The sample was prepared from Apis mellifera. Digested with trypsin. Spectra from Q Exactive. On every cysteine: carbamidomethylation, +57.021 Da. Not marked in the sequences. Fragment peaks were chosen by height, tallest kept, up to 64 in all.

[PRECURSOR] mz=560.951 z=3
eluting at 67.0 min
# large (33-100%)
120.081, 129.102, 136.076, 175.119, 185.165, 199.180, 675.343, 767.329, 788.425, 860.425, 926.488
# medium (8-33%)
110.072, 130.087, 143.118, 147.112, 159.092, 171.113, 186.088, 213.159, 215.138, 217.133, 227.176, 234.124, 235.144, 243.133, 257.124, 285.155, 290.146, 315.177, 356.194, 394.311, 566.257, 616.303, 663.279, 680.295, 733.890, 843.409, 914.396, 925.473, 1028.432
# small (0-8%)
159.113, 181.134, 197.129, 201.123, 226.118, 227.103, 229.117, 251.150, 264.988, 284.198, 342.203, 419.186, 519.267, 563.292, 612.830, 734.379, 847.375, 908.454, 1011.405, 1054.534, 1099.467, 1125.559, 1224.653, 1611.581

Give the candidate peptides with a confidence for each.
IIGINAANFSNFEDR
ID confidence: 0.99

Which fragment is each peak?
120.081 (immonium F) | 175.119 (y1) | 199.180 (a2) | 227.176 (b2) | 257.124 (internal NAA) | 284.198 (b3) | 285.155 (internal GIN) | 290.146 (y2) | 356.194 (internal GINA) | 419.186 (y3) | 566.257 (y4) | 663.279 (y5-NH3) | 680.295 (y5) | 767.329 (y6) | 914.396 (y7) | 1011.405 (y8-NH3) | 1028.432 (y8) | 1099.467 (y9)